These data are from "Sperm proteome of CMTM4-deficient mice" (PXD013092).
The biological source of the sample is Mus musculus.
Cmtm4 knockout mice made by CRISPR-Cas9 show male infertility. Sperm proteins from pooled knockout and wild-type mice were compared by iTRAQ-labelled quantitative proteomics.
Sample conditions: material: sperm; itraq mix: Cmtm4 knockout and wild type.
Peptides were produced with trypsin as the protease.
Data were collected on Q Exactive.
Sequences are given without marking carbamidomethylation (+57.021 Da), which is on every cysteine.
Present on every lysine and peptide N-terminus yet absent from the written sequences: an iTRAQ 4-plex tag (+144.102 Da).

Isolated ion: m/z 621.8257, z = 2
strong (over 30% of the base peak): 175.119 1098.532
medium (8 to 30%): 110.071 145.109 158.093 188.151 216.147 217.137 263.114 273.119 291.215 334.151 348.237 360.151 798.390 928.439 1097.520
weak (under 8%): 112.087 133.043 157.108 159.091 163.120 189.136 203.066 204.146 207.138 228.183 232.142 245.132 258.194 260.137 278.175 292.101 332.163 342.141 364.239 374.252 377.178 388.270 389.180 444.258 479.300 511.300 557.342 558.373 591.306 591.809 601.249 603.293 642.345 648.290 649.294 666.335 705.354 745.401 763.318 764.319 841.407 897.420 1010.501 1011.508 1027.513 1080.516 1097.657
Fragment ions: imm H at 110.071; imm R-NH3 at 112.087; tag ion at 145.109; y1-H2O at 157.108; y1-NH3 at 158.093; imm W at 159.091; y1 at 175.119; a1 at 188.151; b1 at 216.147; a3 at 374.252; b6 at 745.401; y6 at 841.407; y7 at 928.439; y8 at 1027.513
Rank 1: AVSTNQWHR, high
PTMs: only the fixed ones
Calculated monoisotopic mass: 1241.6387 Da
Precursor mass error: -1.5 ppm
Explained intensity: 36%
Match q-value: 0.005
Protein's organism: Mus musculus